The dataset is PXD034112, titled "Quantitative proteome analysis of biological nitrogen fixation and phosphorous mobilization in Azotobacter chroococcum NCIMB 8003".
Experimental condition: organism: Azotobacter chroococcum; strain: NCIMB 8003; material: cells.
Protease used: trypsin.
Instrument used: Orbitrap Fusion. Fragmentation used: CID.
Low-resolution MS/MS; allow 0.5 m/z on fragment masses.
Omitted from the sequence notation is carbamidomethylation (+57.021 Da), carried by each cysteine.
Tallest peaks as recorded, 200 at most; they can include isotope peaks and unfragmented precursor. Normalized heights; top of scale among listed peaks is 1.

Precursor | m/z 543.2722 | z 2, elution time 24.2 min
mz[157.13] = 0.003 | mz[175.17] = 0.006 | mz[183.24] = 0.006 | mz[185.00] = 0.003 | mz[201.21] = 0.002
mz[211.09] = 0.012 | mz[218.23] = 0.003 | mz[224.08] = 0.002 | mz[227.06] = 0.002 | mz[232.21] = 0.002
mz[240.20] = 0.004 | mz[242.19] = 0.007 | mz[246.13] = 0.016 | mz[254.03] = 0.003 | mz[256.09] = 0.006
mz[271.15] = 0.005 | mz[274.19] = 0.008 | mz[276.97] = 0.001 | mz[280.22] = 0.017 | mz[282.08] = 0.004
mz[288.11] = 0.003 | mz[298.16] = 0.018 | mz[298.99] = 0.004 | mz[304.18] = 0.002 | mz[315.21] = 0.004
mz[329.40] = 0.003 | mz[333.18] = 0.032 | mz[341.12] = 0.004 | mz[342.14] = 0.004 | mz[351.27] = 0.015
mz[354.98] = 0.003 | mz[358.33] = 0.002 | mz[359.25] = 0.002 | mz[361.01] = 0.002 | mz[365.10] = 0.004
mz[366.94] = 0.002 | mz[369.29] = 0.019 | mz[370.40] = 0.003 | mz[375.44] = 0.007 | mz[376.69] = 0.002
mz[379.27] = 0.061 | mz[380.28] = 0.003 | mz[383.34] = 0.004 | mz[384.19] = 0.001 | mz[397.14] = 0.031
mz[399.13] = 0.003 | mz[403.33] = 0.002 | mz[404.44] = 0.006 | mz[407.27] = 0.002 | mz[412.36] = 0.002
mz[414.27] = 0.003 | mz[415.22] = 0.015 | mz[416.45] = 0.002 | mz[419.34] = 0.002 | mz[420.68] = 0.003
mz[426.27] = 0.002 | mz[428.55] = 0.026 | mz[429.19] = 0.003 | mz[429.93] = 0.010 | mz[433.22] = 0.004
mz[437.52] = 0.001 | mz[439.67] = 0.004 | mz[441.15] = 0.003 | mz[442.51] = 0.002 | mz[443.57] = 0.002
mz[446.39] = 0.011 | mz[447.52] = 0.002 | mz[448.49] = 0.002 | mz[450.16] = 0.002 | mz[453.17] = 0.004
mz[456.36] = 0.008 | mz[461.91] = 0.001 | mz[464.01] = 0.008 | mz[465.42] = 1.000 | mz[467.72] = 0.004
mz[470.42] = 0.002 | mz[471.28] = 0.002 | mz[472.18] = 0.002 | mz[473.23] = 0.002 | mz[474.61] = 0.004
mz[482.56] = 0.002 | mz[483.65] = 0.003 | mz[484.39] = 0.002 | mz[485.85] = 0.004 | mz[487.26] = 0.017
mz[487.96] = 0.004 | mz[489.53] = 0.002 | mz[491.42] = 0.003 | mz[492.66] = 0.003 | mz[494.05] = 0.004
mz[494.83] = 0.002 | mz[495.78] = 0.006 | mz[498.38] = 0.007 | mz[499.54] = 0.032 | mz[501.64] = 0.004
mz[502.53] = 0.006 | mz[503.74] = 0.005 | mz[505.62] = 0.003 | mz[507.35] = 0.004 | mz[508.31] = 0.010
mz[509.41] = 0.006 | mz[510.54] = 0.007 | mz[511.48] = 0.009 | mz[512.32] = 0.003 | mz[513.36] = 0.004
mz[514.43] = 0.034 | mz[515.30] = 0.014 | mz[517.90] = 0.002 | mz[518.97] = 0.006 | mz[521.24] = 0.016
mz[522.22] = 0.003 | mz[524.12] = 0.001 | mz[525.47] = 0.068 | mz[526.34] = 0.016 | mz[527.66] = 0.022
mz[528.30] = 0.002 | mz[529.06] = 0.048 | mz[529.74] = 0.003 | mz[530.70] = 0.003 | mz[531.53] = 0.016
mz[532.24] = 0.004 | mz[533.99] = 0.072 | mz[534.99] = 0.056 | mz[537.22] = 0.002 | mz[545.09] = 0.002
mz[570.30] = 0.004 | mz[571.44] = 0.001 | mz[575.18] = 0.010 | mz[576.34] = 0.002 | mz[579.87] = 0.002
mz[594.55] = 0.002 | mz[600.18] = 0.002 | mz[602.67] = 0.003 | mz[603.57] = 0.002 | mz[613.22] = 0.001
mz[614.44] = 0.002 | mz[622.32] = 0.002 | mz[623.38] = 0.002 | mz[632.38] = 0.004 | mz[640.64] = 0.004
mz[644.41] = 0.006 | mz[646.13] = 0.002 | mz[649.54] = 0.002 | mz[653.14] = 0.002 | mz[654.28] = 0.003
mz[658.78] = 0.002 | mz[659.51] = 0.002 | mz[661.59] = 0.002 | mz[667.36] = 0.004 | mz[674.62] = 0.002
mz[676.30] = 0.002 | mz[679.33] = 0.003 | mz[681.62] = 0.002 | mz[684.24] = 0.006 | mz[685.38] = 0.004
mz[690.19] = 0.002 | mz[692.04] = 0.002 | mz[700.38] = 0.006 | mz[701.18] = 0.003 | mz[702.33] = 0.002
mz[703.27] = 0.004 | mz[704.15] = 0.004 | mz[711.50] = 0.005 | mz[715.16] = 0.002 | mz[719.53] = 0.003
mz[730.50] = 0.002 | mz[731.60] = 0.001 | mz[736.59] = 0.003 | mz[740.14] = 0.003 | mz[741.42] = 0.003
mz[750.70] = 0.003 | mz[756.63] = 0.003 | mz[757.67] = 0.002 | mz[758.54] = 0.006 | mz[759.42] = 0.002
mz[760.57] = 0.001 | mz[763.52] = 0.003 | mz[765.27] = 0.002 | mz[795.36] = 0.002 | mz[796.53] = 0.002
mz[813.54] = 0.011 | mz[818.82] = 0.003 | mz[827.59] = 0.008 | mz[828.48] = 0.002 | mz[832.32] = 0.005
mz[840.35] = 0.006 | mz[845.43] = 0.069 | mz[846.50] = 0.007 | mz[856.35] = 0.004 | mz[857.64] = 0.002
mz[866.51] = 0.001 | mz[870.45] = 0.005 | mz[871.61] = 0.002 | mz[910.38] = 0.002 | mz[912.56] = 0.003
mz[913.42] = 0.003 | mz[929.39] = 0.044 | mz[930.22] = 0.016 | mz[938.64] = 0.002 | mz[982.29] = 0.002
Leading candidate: GVPEQEAEAR
How sure: probable, 90%
Molecular formula: C44H72N14O18 | Monoisotopic mass: 1084.5149 Da | Matched intensity: 44% | Cleavages seen: 1 of 9
Fragment annotation: 465.42 is y8²⁺; 929.39 is y8; 930.22 is y8 M+1